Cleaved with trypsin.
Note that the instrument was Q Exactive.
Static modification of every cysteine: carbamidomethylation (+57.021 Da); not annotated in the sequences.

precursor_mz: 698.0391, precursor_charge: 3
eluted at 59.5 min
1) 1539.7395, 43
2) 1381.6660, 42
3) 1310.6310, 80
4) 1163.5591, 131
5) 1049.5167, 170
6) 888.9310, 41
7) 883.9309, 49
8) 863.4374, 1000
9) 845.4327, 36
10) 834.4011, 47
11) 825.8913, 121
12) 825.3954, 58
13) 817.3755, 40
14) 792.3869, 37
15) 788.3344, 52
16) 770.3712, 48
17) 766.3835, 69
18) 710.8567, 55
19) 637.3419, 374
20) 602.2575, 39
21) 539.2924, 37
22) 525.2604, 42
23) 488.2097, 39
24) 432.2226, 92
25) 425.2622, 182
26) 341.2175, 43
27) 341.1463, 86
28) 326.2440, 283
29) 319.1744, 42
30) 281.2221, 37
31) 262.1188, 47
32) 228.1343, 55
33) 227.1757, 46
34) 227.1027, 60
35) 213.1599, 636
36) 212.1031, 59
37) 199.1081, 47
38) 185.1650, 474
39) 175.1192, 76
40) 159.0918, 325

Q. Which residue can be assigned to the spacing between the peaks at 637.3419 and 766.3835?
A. The difference is 129.0416, which corresponds to glutamate (E), residue mass 129.0426.

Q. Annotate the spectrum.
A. {"175.1192": "y1", "425.2622": "y3", "637.3419": "y5", "319.1744": "y5++", "766.3835": "y6", "863.4374": "y7", "432.2226": "y7++", "1049.5167": "y8", "525.2604": "y8++", "1163.5591": "y9", "1310.6310": "y10", "1381.6660": "y11", "1539.7395": "y13", "770.3712": "y13++", "834.4011": "y14++", "883.9309": "y15++", "213.1599": "b2", "326.2440": "b3", "845.4327": "y7-H2O", "825.3954": "y14-H2O++", "825.8913": "y14-NH3++", "185.1650": "a2", "199.1081": "int PE-CO", "227.1027": "int PE", "227.1757": "int LL", "228.1343": "int VQ", "262.1188": "int FN", "341.2175": "int LVQ", "159.0918": "immonium W"}

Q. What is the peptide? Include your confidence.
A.
#1 VLLVQGTAFNWPEPDHLR [99%]